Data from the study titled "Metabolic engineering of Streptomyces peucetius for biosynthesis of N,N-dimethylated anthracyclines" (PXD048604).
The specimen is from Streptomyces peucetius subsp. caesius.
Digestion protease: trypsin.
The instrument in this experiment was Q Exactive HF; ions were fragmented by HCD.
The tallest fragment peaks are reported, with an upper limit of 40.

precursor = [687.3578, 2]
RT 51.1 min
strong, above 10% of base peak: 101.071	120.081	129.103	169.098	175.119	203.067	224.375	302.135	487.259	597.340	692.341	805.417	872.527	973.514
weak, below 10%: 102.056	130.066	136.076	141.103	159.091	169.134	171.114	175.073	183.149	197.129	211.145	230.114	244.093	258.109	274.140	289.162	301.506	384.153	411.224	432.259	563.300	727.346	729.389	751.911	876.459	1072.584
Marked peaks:
m/z 175.119: y1 +R
m/z 432.259: y4 +AVS
m/z 563.300: y5 +M
m/z 692.341: y6 +E
m/z 805.417: y7 +I
m/z 876.459: y8 +A
m/z 973.514: y9 +P
m/z 487.259: y9++
m/z 1072.584: y10 +V
m/z 203.067: b2 +SD
m/z 302.135: b3 +V
m/z 175.073: a2
m/z 274.140: a3
m/z 141.103: int PA-CO
m/z 169.098: int PA
m/z 169.134: int VP-CO
m/z 171.114: int AV
m/z 197.129: int VP
m/z 411.224: int DVVP
m/z 102.056: imm E
Peptide call: SDVVPAIEMAVSR (almost certain)
Modifications: none; Chemical formula: C58H100N16O20S; Calculated monoisotopic mass: 1372.7021 Da; Intensity explained: 65%; Protein: Response regulator (OGH68_08680, A0ABY6I3J7); Order not fixed by the main ion series: S1-D2, A10-S12